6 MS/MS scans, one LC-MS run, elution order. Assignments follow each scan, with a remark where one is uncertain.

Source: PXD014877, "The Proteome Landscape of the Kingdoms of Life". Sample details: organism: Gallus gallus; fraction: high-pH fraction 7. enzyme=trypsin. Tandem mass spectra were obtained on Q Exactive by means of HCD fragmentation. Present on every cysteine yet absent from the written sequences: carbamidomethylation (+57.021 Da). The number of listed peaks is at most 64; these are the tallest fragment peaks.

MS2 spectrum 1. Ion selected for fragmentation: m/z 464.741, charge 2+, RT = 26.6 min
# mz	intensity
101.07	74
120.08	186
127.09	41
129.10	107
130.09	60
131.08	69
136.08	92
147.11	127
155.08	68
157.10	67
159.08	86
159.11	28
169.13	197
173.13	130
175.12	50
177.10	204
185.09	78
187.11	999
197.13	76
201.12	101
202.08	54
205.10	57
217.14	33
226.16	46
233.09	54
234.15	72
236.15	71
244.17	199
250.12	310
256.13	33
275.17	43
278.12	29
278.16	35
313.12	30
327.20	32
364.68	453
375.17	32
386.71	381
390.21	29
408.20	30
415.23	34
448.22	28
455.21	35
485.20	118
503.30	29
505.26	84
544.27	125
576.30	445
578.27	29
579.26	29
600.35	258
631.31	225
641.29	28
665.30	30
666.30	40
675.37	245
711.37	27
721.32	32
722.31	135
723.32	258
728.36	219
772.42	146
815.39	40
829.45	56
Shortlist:
1. LSPSGGGEPK (high, 99%)
Peak labels: 129.10 is y1-H2O | 130.09 is y1-NH3 | 147.11 is y1 | 173.13 is a2 | 201.12 is b2 | 202.08 is internal SGG | 226.16 is y2-H2O | 244.17 is y2 | 364.68 is y8^2+ | 408.20 is y9^2+ | 485.20 is internal PSGGGE | 544.27 is y6 | 631.31 is y7 | 728.36 is y8 | 815.39 is y9

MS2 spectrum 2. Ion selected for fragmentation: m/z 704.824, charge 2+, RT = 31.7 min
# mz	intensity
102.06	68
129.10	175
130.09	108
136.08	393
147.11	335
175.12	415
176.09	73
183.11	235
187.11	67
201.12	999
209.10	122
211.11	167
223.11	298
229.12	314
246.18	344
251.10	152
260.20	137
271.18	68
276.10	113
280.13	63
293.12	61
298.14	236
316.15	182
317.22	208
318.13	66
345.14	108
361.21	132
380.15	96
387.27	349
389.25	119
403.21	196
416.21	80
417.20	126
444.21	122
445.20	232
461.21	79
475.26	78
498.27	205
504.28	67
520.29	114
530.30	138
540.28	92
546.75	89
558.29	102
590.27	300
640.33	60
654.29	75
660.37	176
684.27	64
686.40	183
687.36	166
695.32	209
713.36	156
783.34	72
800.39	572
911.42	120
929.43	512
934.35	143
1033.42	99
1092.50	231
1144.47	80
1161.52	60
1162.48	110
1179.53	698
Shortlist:
1. EVSYESSQHDVK via the M+1 peak (high, 99%)
Peak labels: 102.06 is a1 | 129.10 is y1-H2O | 130.09 is y1-NH3 | 136.08 is imm Y | 147.11 is y1 | 187.11 is internal VS | 201.12 is a2 | 211.11 is b2-H2O | 223.11 is internal SY-CO | 229.12 is b2 | 246.18 is y2 | 251.10 is internal SY | 293.12 is internal YE | 298.14 is b3-H2O | 316.15 is b3 | 361.21 is y3 | 380.15 is internal SYE | 461.21 is b4-H2O | 498.27 is y4 | 546.75 is y9^2+ | 590.27 is y10^2+ | 695.32 is prec-H2O^2+ | 713.36 is y6 | 800.39 is y7 | 911.42 is y8-H2O | 929.43 is y8 | 1092.50 is y9 | 1161.52 is y10-H2O | 1162.48 is b10 | 1179.53 is y10

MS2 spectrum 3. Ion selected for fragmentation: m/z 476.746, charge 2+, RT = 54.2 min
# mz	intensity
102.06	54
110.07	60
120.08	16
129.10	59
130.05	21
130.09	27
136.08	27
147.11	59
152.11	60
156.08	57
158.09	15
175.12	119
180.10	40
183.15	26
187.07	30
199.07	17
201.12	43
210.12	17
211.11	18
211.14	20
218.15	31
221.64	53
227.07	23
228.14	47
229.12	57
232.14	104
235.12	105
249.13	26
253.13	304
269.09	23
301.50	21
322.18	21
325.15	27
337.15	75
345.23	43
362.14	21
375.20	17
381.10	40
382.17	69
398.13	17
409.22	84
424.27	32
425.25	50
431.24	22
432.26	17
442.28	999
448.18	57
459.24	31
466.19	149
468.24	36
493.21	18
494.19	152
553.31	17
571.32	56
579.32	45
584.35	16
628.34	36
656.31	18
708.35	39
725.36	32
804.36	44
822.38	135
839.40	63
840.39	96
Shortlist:
1. LD[Dehydrated]NGEPLGR (fairly high, 90%)
Peak labels: 102.06 is imm E | 158.09 is y1-NH3 | 175.12 is y1 | 183.15 is internal PL-CO | 187.07 is internal GE | 211.11 is b2 | 211.14 is internal PL | 221.64 is y4^2+ | 232.14 is y2 | 269.09 is internal D[Dehydrated]NG | 325.15 is b3 | 345.23 is y3 | 382.17 is b4 | 398.13 is internal D[Dehydrated]NGE | 424.27 is y4-H2O | 425.25 is y4-NH3 | 442.28 is y4 | 468.24 is prec-NH3^2+ | 493.21 is b5-H2O | 494.19 is b5-NH3 | 553.31 is y5-H2O | 571.32 is y5 | 628.34 is y6 | 725.36 is y7-NH3 | 822.38 is y8-NH3 | 839.40 is y8

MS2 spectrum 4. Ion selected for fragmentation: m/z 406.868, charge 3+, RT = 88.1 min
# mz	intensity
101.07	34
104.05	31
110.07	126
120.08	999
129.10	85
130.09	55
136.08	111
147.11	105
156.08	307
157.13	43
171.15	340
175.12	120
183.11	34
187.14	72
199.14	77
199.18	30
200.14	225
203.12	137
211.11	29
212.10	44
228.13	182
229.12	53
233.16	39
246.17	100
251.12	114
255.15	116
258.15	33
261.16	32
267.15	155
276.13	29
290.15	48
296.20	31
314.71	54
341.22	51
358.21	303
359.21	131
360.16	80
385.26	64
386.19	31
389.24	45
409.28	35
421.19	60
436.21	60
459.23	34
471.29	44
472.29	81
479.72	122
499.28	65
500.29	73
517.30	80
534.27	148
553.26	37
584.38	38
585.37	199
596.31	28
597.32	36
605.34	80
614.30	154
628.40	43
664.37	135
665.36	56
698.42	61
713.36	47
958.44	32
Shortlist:
1. IFSSD[Dehydrated]HDIFR (very low, 10%)
2. IFSSDHD[Dehydrated]IFR (very low, 10%)
3. IFSS[Dehydrated]DHDIFR (very low, 5%)
Localization is not certain.
Peak labels (first sequence): 110.07 is imm H | 120.08 is imm F | 175.12 is y1 | 233.16 is a2 | 261.16 is b2 | 436.21 is y7^2+ | 479.72 is y8^2+ | 553.26 is y9^2+ | 958.44 is y8

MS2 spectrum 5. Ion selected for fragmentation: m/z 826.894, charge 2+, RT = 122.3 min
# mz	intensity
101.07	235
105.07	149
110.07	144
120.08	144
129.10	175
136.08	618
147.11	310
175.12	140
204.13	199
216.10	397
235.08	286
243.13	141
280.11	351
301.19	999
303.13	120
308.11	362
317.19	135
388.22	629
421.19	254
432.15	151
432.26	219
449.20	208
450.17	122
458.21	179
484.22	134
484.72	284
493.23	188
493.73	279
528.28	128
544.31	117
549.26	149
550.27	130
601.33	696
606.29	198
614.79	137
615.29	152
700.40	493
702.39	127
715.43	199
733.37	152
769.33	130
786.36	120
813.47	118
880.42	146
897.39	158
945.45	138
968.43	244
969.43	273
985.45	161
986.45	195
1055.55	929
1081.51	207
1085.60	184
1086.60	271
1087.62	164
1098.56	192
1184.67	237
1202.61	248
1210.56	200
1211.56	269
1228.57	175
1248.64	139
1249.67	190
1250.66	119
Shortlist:
1. SQSM[Oxidation]FPENPSVWVK via the M+1 peak (medium, 75%)
Peak labels: 101.07 is imm Q | 120.08 is imm F | 129.10 is y1-H2O | 147.11 is y1 | 216.10 is b2 | 303.13 is b3 | 432.15 is b4-H2O | 432.26 is y3 | 450.17 is b4 | 528.28 is y9^2+ | 601.33 is y5-NH3 | 1055.55 is y9 | 1202.61 is y10

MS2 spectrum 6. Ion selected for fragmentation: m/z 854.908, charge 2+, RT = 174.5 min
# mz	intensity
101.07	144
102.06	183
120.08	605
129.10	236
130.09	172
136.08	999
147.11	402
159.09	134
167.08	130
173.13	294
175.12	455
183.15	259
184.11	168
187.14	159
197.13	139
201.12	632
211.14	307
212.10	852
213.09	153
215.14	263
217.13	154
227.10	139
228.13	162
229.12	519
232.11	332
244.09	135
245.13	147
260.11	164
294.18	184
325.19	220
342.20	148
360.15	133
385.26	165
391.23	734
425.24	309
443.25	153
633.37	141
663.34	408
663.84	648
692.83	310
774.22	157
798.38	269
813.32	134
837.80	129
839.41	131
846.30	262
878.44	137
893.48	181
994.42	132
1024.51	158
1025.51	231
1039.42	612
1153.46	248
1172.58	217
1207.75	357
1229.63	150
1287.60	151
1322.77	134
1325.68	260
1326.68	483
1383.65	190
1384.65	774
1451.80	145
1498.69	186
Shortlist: no reliable match